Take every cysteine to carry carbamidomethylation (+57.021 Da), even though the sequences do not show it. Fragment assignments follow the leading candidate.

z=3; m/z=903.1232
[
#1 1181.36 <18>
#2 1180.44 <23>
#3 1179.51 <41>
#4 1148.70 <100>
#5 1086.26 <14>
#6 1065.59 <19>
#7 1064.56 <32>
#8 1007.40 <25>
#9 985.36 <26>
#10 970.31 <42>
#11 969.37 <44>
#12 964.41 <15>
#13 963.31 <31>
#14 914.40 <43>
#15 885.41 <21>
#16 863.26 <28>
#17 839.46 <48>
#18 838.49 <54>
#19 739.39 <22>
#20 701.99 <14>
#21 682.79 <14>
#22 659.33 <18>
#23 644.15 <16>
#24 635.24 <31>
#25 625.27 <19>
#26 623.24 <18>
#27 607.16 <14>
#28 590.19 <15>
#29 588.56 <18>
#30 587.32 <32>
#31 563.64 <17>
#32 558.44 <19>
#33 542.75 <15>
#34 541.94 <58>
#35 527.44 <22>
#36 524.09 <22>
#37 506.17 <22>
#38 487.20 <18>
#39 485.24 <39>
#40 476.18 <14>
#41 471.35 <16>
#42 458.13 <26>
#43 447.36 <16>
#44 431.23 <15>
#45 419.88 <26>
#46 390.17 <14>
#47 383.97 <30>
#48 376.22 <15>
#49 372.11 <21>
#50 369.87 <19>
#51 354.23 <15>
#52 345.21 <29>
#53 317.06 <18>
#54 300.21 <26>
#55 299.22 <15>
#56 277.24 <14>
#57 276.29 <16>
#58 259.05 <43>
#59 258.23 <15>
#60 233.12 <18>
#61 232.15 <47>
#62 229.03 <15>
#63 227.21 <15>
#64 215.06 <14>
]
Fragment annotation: 541.94 is b10++; 838.49 is b8+; 232.15 is y2+; 969.37 is b9+; 914.40 is b17-H2O++; 1179.51 is y10+; 485.24 is b9++; 587.32 is y5+; 1064.56 is y9+; 963.31 is y8+; 635.24 is b12++; 345.21 is y3+; 419.88 is b8++; 1180.44 is y10+ 13C; 739.39 is a7+; 964.41 is y8+ 13C; 215.06 is y2-NH3+
Ranking: {"RPSLEALAMLADLFDTTCDELLGR": "99%"}
Molecular formula: C116H191N31O39S2 | Calculated monoisotopic mass: 2706.3357 Da | Error: +4.5 ppm | Observed mass: 2706.348 Da | Residues the ladder does not order: R1-A8, A11-D12, L13-F14, T17-D19, E20-L21, G23-R24

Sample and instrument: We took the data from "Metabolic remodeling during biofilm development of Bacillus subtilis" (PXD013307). Sample source (organism): Bacillus subtilis subsp. subtilis NCIB 3610 = ATCC 6051 = DSM 10. Proteins were subjected to digestion with trypsin. Fragmentation was done with HCD. The fragment scans are low resolution (about ±0.5 m/z).